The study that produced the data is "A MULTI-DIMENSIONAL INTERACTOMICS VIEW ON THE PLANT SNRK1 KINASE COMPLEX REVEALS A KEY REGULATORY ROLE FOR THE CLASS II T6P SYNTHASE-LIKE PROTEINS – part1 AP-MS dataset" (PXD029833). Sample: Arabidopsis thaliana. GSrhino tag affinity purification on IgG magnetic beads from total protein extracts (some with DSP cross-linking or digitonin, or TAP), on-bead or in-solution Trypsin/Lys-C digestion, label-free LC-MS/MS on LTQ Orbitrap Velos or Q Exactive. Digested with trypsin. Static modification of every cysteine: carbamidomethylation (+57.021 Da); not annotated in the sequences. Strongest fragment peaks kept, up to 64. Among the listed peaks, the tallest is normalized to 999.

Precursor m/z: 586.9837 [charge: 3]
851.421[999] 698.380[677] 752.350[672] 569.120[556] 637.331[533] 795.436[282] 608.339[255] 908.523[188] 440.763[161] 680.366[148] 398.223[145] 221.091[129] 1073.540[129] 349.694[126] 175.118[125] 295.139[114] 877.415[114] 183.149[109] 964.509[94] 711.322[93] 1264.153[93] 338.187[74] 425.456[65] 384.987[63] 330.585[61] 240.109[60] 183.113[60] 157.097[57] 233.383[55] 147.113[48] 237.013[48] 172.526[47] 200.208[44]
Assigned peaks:
175.118	y1 +R
338.187	y2 +Y
637.331	y5 +GEL
752.350	y6 +D
851.421	y7 +V
964.509	y8 +I
157.097	b2 +VG
698.380	b7
349.694	b7^2
795.436	b8 +P
398.223	b8^2
908.523	b9 +I
680.366	b7-H2O
Candidate: VGLKGQDPIVDGELYR - 0.99
Formula: C78H127N21O25
Calculated monoisotopic mass: 1757.9312 Da
Mass error: -1.1 ppm
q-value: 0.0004
Neutral mass: 1757.929 Da